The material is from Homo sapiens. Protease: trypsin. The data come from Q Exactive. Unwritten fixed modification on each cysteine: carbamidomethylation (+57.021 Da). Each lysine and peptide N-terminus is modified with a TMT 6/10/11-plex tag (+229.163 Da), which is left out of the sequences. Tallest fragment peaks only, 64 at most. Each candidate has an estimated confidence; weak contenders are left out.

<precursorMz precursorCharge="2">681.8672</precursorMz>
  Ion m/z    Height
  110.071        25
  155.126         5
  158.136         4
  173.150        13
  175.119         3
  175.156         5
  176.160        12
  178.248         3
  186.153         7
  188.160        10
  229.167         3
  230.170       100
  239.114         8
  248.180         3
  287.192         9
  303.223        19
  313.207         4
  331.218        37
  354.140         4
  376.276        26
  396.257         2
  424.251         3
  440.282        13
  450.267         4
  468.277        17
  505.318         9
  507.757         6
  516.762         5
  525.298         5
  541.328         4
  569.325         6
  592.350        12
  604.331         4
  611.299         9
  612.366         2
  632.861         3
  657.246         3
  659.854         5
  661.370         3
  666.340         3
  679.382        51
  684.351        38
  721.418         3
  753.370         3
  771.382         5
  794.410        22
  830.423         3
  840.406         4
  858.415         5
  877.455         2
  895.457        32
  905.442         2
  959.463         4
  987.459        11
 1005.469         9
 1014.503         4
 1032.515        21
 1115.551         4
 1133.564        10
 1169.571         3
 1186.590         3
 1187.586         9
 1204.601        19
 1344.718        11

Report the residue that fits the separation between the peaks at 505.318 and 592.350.
The match is serine (S): gap 87.032, residue mass 87.032.

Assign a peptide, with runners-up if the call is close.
{"THTDSSEK": "near certain, 99%"}

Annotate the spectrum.
376.276 = y1+ | 505.318 = y2+ | 592.350 = y3+ | 679.382 = y4+ | 794.410 = y5+ | 895.457 = y6+ | 1032.515 = y7+ | 516.762 = y7++ | 331.218 = b1+ | 468.277 = b2+ | 569.325 = b3+ | 684.351 = b4+ | 771.382 = b5+ | 858.415 = b6+ | 987.459 = b7+ | 661.370 = y4-H2O+ | 877.455 = y6-H2O+ | 1014.503 = y7-H2O+ | 507.757 = y7-H2O++ | 450.267 = b2-H2O+ | 666.340 = b4-H2O+ | 753.370 = b5-H2O+ | 840.406 = b6-H2O+ | 303.223 = a1+ | 440.282 = a2+ | 541.328 = a3+ | 830.423 = a6+ | 959.463 = a7+ | 239.114 = HT internal | 354.140 = HTD internal | 110.071 = imm(H) | 230.170 = intact tag

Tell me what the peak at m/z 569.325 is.
The ion observed at m/z 569.325 is b3+. It represents the first 3 residues (THT), charge 1+.